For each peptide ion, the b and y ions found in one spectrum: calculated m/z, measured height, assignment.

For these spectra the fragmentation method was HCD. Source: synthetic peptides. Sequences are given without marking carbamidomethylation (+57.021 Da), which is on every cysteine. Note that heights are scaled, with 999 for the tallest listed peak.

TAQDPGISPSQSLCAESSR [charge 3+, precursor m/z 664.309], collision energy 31
173.092 220 b2
175.119 387 y1
262.151 141 y2
301.151 116 b3
349.183 383 y3
411.692 58 y7^2
416.178 260 b4
478.226 230 y4
549.263 541 y5
611.280 167 y11^2
683.336 519 b7
709.293 999 y6
770.368 236 b8
788.375 139 y15^2
822.377 399 y7
867.421 4 b9
909.409 449 y8
954.453 22 b10
1037.468 128 y9
1082.511 185 b11
1124.500 140 y10
1169.543 60 b12
1221.553 98 y11
1308.585 47 y12
1478.690 4 y14

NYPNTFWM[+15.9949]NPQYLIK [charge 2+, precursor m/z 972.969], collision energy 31
147.113 890 y1
260.197 601 y2
278.114 264 b2
373.281 364 y3
375.166 270 b3
489.209 42 b4
536.344 353 y4
590.257 55 b5
604.810 7 y9^2
664.403 28 y5
678.344 6 y10^2
728.868 18 y11^2
737.325 101 b6
761.456 999 y6
785.890 11 y12^2
834.416 325 y13^2
875.499 302 y7
915.948 8 y14^2
923.405 105 b7
1022.534 381 y8
1070.440 26 b8
1208.613 424 y9
1355.682 266 y10
1456.729 151 y11
1570.772 69 y12
1667.825 63 y13
1685.742 10 b13

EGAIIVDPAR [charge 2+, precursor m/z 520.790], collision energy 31
175.119 291 y1
187.071 484 b2
246.156 30 y2
258.108 515 b3
279.156 68 y5^2
335.698 11 y6^2
343.209 999 y3
371.193 114 b4
392.240 5 y7^2
458.236 210 y4
484.277 32 b5
557.304 386 y5
670.388 420 y6
783.472 16 y7
795.425 16 b8
866.462 6 b9

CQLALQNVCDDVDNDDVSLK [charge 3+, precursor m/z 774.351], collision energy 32
147.113 999 y1
260.197 100 y2
289.096 372 b2
347.229 262 y3
402.181 402 b3
446.297 105 y4
473.218 368 b4
561.324 131 y5
586.302 205 b5
697.791 30 y12^2
714.360 247 b6
747.325 35 y13^2
790.394 137 y7
828.403 269 b7
905.421 371 y8
927.472 190 b8
1004.490 236 y9
1119.516 328 y10
1234.543 320 y11
1394.574 156 y12

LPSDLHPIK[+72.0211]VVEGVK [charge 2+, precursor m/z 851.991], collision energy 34
147.113 281 y1
211.144 105 b2
246.181 61 y2
298.176 105 b3
303.203 169 y3
413.203 329 b4
432.245 126 y4
520.821 62 y9^2
526.287 128 b5
531.314 131 y5
537.303 96 b9^2
586.837 62 b10^2
589.351 107 y10^2
630.382 83 y6
663.346 388 b6
795.448 265 y14^2
830.498 86 y7
943.582 71 y8
1040.635 999 y9
1073.599 107 b9
1172.667 115 b10
1177.694 185 y10
1271.736 74 b11
1400.778 85 b12
1457.800 65 b13
1492.837 82 y13

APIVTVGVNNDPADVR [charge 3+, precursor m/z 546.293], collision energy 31
169.097 166 b2
175.119 348 y1
274.187 756 y2
279.156 395 y5^2
282.181 143 b3
336.669 16 y6^2
381.250 114 b4
389.214 152 y3
393.691 3 y7^2
482.297 66 b5
557.304 999 y5
578.291 19 y11^2
581.366 59 b6
638.387 153 b7
672.331 96 y6
737.456 79 b8
786.374 88 y7
851.499 8 b9
900.417 64 y8
1056.507 19 y10
1256.623 8 y12

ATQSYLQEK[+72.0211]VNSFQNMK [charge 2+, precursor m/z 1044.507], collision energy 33
147.113 633 y1
173.092 206 b2
388.183 280 b4
392.196 564 y3
520.255 322 y4
754.355 540 y6
868.398 999 y7
967.467 564 y8
1167.583 456 y9
1296.625 312 y10

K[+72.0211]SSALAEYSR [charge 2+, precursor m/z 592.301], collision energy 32
175.119 284 y1
262.151 96 y2
288.155 666 b2
375.187 438 b3
380.198 10 b7^2
425.214 272 y3
446.225 82 b4
554.257 280 y4
625.294 601 y5
738.378 579 y6
759.388 7 b7
809.415 311 y7
896.447 999 y8
983.479 746 y9